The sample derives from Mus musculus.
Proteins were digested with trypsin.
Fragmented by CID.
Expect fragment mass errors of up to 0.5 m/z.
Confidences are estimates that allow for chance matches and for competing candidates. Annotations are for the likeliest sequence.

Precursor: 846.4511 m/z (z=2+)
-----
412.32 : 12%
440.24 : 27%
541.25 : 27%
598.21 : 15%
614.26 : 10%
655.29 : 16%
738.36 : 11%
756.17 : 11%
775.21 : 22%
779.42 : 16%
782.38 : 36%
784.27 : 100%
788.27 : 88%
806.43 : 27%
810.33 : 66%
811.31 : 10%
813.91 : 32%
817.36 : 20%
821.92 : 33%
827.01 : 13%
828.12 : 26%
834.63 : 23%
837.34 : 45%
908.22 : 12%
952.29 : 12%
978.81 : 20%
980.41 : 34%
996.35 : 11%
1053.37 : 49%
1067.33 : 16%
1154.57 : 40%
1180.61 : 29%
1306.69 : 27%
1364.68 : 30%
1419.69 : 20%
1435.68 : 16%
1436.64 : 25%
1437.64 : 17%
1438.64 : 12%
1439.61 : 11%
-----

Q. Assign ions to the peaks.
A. 811.31 -> y7; 440.24 -> b2 +(tmt)-PL; 541.25 -> b3 +T; 598.21 -> b4 +G; 655.29 -> b5 +G; 784.27 -> b6 +E; 980.41 -> b8 +PV; 1180.61 -> b10 +SL; 614.26 -> y6-H3PO4; 810.33 -> y8-H3PO4; 996.35 -> y10-H3PO4; 1053.37 -> y11-H3PO4; 1154.57 -> y12-H3PO4; 1306.69 -> b12-H3PO4; 1419.69 -> b13-H3PO4; 412.32 -> a2; 837.34 -> prec-H2O++

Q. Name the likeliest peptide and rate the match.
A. (tmt)-PLTGGEPVSLGS(ph)LR (95%)

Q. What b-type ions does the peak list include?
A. b2, b3, b4, b5, b6, b8 and b10.